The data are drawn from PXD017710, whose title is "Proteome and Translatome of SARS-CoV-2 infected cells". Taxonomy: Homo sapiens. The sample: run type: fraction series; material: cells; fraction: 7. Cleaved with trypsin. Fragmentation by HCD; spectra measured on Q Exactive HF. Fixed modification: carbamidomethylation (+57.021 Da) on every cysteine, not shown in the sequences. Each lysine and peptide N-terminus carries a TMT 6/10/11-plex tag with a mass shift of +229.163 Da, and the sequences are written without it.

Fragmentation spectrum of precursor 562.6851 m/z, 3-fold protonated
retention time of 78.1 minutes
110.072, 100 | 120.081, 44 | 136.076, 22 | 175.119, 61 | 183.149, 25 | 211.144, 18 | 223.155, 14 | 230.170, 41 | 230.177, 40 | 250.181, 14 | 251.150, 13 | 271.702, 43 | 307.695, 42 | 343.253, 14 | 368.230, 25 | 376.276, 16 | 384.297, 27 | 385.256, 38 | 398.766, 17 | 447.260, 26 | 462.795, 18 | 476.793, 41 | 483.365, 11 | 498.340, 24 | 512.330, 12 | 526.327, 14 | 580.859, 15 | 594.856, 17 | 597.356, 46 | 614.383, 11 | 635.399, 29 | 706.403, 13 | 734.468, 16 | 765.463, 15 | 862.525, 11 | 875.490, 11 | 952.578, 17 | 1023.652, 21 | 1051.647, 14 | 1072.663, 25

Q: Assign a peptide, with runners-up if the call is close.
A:
1. LRDPLQVHLPLR, 0.99

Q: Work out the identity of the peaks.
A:
110.072 → imm H
175.119 → y(1)
183.149 → int(PL-CO)
211.144 → int(PL)
223.155 → int(HL-CO)
230.170 → whole tag
250.181 → b(2)(2+)
251.150 → int(HL)
307.695 → b(3)(2+)
343.253 → b(1)
368.230 → y(3)-NH3
385.256 → y(3)
476.793 → b(6)(2+)
498.340 → y(4)
526.327 → b(7)(2+)
594.856 → b(8)(2+)
597.356 → b(3)-NH3
614.383 → b(3)
635.399 → y(5)
734.468 → y(6)
862.525 → y(7)
952.578 → b(6)
1023.652 → a(7)
1051.647 → b(7)
1072.663 → y(9)

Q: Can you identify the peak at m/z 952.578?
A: The peak at m/z 952.578 comes from b(6), that is, the first 6 residues (LRDPLQ), charge 1+.